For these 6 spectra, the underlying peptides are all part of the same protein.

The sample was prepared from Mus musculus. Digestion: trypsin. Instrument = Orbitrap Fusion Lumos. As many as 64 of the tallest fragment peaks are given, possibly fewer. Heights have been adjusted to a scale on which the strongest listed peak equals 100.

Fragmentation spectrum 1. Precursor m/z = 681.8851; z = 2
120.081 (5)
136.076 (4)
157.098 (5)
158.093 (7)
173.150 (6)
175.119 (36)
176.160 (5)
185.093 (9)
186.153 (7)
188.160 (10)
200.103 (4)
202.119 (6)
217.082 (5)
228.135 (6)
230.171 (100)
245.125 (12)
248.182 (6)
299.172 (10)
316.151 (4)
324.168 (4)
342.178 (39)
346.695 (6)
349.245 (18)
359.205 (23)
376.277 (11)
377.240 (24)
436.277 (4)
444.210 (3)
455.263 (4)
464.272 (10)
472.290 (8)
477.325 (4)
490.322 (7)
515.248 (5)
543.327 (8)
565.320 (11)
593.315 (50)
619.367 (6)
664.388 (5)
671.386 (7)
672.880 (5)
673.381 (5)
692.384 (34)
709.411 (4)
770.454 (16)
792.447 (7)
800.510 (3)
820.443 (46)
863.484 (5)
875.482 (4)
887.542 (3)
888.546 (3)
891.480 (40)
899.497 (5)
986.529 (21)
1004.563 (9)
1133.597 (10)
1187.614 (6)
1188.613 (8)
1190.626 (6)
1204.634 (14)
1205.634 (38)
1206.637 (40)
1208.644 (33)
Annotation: 120.081 Imm-F, 157.098 PS-CO internal, 158.093 y1-NH3, 175.119 y1, 185.093 PS internal, 200.103 QA internal, 217.082 SE internal, 228.135 VQ internal, 230.171 intact tag, 245.125 y2-NH3, 299.172 VQA internal, 316.151 SEV internal, 342.178 y3-NH3, 349.245 a1, 359.205 y3, 377.240 b1, 436.277 a2, 444.210 SEVQ internal, 455.263 y4-NH3, 464.272 b2, 472.290 y4, 543.327 y5, 565.320 a3, 593.315 b3, 664.388 a4, 671.386 y6, 672.880 precursor-H2O++, 673.381 precursor-H2O++ M+1, 692.384 b4, 770.454 y7, 792.447 a5, 820.443 b5, 863.484 a6, 891.480 b6, 899.497 y8, 986.529 y9, 1004.563 b7
Candidates:
1. [TMT6plex]-FSEVQALPSR [near certain, 99%]

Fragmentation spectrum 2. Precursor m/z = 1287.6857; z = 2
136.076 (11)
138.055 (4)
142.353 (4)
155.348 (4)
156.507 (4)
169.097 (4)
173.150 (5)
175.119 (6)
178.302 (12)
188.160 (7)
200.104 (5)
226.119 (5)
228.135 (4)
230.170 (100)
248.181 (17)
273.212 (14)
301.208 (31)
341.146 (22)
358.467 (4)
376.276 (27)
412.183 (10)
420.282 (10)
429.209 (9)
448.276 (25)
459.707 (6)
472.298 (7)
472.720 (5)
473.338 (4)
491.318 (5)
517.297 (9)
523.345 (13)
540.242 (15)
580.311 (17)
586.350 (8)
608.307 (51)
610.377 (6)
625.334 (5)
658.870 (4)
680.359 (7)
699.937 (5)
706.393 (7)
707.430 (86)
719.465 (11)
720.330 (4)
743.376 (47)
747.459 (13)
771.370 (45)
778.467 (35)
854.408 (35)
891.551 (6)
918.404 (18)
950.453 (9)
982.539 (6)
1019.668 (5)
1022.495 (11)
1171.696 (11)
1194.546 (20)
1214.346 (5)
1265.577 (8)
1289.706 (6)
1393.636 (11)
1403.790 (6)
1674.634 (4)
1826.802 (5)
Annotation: 136.076 Imm-Y, 169.097 PA internal, 200.104 AQ internal, 226.119 PAG internal, 230.170 intact tag, 273.212 a1, 301.208 b1, 341.146 PAGD internal, 376.276 y1, 412.183 PAGDA internal, 420.282 a2, 448.276 b2, 523.345 y2, 540.242 PAGDAQ internal, 580.311 a3, 608.307 b3, 610.377 y3, 707.430 y4, 743.376 a4, 771.370 b4, 778.467 y5, 854.408 b5-CH4SO, 891.551 y6, 918.404 b5, 1022.495 b7-CH4SO, 1194.546 b9-CH4SO, 1265.577 b10-CH4SO, 1393.636 b11-CH4SO
Candidates:
1. [TMT6plex]-AFC[Carbamidomethyl]YM[Oxidation]PAGDAQLLLAPSFK[TMT6plex] [near certain, 99%]

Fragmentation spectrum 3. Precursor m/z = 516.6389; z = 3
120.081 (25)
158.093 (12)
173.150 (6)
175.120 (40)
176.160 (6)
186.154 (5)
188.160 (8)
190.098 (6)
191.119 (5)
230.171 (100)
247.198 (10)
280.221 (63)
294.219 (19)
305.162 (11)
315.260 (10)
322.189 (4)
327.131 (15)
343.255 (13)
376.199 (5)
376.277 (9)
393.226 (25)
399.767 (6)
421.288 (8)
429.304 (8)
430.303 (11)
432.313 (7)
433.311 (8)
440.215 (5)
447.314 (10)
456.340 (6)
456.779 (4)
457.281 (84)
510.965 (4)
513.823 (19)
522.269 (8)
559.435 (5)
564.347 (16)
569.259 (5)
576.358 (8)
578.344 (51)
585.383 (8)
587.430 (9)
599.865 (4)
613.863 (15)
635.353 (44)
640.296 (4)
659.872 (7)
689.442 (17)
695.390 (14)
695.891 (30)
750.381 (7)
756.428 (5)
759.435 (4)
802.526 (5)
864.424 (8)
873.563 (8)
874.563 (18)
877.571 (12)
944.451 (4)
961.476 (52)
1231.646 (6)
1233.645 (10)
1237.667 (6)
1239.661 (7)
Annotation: 120.081 Imm-F, 158.093 y1-NH3, 175.120 y1, 230.171 intact tag, 294.219 b1++, 305.162 y2-NH3, 322.189 y2, 327.131 PND internal, 376.199 y3-NH3, 393.226 y3, 399.767 b3++, 440.215 PNDL internal, 457.281 b4++, 510.965 precursor-NH3+++, 513.823 b5++, 522.269 y4, 559.435 a1, 569.259 PNDLE internal, 578.344 b6++, 587.430 b1, 613.863 b7++, 635.353 y5, 640.296 PNDLEA internal, 750.381 y6, 864.424 y7, 944.451 y8-NH3, 961.476 y8
Candidates:
1. [TMT6plex]-K[TMT6plex]PNDLEAFR [near certain, 99%]

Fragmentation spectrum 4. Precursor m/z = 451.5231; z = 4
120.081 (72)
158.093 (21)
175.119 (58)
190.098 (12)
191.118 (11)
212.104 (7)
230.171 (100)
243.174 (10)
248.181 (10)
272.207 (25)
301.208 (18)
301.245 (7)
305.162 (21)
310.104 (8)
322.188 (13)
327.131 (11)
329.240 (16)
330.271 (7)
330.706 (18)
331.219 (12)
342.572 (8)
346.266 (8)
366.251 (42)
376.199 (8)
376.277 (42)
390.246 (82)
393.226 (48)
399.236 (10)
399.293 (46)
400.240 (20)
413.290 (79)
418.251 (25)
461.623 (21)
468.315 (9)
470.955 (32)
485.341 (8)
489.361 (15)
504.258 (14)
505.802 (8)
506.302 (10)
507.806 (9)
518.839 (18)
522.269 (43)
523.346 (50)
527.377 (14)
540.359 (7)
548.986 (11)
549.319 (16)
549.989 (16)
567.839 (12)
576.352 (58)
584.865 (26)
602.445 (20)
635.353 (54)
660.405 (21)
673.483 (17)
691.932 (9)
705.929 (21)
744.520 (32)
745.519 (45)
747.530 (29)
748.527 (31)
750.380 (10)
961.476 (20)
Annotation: 120.081 Imm-F, 158.093 y1-NH3, 175.119 y1, 212.104 PN internal, 230.171 intact tag, 243.174 b2++, 301.245 a1, 305.162 y2-NH3, 322.188 y2, 327.131 PND internal, 329.240 b1, 376.199 y3-NH3, 390.246 b6+++, 393.226 y3, 413.290 b3-NH3++, 468.315 b2-NH3, 470.955 b8+++, 485.341 b2, 504.258 y4-H2O, 518.839 b5-NH3++, 522.269 y4, 576.352 b6-NH3++, 584.865 b6++, 635.353 y5, 705.929 b8++, 750.380 y6, 961.476 y8
Candidates:
1. [TMT6plex]-VRK[TMT6plex]PNDLEAFR [near certain, 99%]

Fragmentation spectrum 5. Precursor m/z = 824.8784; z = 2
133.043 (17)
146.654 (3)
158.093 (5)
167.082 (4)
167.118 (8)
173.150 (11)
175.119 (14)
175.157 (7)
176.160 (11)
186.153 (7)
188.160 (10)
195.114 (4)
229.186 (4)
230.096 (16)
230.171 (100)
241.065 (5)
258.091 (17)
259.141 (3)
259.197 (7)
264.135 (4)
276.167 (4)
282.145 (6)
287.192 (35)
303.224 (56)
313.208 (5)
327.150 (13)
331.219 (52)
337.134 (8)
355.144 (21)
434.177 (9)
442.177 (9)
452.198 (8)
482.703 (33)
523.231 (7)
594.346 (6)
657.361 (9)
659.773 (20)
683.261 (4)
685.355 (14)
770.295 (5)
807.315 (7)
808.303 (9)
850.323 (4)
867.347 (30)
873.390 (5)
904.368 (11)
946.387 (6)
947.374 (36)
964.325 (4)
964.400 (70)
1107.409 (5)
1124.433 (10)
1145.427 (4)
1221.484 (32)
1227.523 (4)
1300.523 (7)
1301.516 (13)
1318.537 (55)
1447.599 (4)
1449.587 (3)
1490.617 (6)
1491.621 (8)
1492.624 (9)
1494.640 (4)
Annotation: 133.043 Imm-C(cam), 158.093 y1-NH3, 167.118 PP-CO internal, 175.119 y1, 195.114 PP internal, 230.096 PC[Carbamidomethyl]-CO internal, 230.171 intact tag, 258.091 PC[Carbamidomethyl] internal, 259.141 y2-NH3, 264.135 PPS-H2O internal, 276.167 y2, 282.145 PPS internal, 303.224 a1, 331.219 b1, 355.144 PPC[Carbamidomethyl] internal, 434.177 y7++, 442.177 C[Carbamidomethyl]PPS internal, 452.198 PPC[Carbamidomethyl]P internal, 482.703 y8++, 523.231 y4, 657.361 a4, 659.773 y11++, 683.261 y5, 685.355 b4, 770.295 y6, 850.323 y7-NH3, 867.347 y7, 946.387 y8-H2O, 947.374 y8-NH3, 964.400 y8, 1107.409 y9-NH3, 1124.433 y9, 1221.484 y10, 1300.523 y11-H2O, 1301.516 y11-NH3, 1318.537 y11
Candidates:
1. [TMT6plex]-TPPC[Carbamidomethyl]PPSC[Carbamidomethyl]SC[Carbamidomethyl]TR [near certain, 99%]

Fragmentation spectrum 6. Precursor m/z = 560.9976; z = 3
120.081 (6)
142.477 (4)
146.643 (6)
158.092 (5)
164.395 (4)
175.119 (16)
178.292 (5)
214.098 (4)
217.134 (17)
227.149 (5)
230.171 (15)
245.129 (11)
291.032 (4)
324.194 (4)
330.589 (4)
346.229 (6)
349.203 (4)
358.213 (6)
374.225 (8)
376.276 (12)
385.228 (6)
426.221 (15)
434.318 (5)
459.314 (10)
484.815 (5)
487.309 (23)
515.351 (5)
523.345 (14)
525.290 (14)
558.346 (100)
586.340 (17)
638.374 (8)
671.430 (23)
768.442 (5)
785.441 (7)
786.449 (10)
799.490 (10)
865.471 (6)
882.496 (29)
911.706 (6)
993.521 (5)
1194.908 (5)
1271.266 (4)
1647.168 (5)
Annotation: 120.081 Imm-F, 158.092 y1-NH3, 175.119 y1, 217.134 PF-CO internal, 230.171 intact tag, 245.129 PF internal, 346.229 a2, 358.213 PFL internal, 374.225 b2, 426.221 y4, 459.314 a3, 487.309 b3, 525.290 y5, 558.346 b4, 638.374 y6, 671.430 b5, 785.441 y7, 799.490 b6, 865.471 y8-NH3, 882.496 y8, 993.521 y9-NH3
Candidates:
1. [TMT6plex]-GSLALQPFLVGGHR [near certain, 99%]

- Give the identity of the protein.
  Leucine-rich repeat LGI family member 3 (Lgi3, Q8K406).

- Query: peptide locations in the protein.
  TPPCPPSCSCTR (36-47), VRKPNDLEAFR (326-336), KPNDLEAFR (328-336), FSEVQALPSR (456-465), GSLALQPFLVGGHR (466-479), AFCYMPAGDAQLLLAPSFK (515-533).

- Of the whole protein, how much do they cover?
  Of 548 residues, they cover 66 (12%).